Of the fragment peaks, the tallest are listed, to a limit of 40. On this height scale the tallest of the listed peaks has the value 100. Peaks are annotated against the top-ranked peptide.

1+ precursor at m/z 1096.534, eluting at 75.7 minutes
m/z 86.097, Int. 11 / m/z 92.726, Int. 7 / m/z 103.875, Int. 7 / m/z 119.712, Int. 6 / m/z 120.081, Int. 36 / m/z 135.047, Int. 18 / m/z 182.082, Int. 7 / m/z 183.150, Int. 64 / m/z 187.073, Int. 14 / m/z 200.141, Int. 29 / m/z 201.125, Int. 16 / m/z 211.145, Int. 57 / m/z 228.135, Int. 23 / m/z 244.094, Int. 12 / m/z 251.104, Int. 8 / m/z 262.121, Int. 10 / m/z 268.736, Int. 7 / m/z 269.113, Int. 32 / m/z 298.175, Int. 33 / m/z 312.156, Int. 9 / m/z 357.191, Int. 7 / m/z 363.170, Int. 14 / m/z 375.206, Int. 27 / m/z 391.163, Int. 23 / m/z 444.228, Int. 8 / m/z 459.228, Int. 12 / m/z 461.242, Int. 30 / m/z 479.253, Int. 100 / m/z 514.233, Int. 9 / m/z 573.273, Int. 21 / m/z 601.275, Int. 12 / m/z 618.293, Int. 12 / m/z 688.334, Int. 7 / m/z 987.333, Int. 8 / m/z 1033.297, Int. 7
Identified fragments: {"immonium L/I": 86.097, "immonium F": 120.081, "y1": 182.082, "a2": 200.141, "b2": 228.135, "internal GGE": 244.094, "y2-H2O": 251.104, "internal FGG": 262.121, "y2": 269.113, "internal PLS": 298.175, "b3": 375.206, "internal FGGE": 391.163, "y4-H2O": 461.242, "y4": 479.253, "b6": 618.293}
Call: NLFGGEPLSY
Probability: 0.99
Elemental formula: C51H73N11O16 | Monoisotopic mass: 1095.5237 Da | Cleavages seen: 5 of 9 | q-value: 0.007 | From protein: Transferrin receptor protein 1 (TFRC, P02786) | Observed mass: 1095.527 Da

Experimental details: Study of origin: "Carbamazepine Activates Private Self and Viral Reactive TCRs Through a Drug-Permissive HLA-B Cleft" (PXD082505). The sample was prepared from Homo sapiens. Experimental condition: strain: 721.221 B-lymphoblastoid cell line (monoallelic HLA); material: cells; genotype: HLA-B*15:02; treatment: no drug; extract: HLA class I-bound peptides (W6/32 immunoprecipitation, acid elution). The samples were not digested with a protease. The measurements used Orbitrap Fusion as the mass spectrometer and HCD for fragmentation.